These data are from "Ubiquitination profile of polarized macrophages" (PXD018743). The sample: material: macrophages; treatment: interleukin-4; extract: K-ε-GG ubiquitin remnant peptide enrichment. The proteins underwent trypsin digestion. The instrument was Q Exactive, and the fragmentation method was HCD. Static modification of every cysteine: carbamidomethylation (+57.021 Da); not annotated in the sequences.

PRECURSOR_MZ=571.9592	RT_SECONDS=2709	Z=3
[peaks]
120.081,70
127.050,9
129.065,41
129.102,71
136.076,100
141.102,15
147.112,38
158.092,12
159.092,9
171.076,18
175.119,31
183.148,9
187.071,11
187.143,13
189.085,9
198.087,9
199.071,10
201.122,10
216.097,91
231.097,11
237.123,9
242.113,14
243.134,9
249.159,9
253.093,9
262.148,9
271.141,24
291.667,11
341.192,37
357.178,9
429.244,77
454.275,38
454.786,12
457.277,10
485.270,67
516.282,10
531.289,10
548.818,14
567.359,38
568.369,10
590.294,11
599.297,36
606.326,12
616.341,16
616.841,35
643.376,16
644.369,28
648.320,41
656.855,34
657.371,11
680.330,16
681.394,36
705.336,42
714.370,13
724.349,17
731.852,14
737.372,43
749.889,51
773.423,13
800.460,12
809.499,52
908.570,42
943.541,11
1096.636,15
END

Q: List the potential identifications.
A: {"TNADTDGMVK(gg)ILGHK": "99%"}

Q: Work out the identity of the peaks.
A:
  129.102 y1-18
  147.112 y1
  198.087 b2-18
  199.071 b2-17
  216.097 b2
  341.192 y3
  454.275 y4
  454.786 y7(2+)
  548.818 y9(2+)
  567.359 y5
  606.326 y10(2+)
  656.855 y11(2+)
  714.370 y12(2+)
  749.889 y13(2+)
  809.499 y6
  908.570 y7
  1096.636 y9

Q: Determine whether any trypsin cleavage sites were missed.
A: It has none.

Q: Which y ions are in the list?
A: y1, y3, y4, y5, y6, y7, y9, y10, y11, y12 and y13.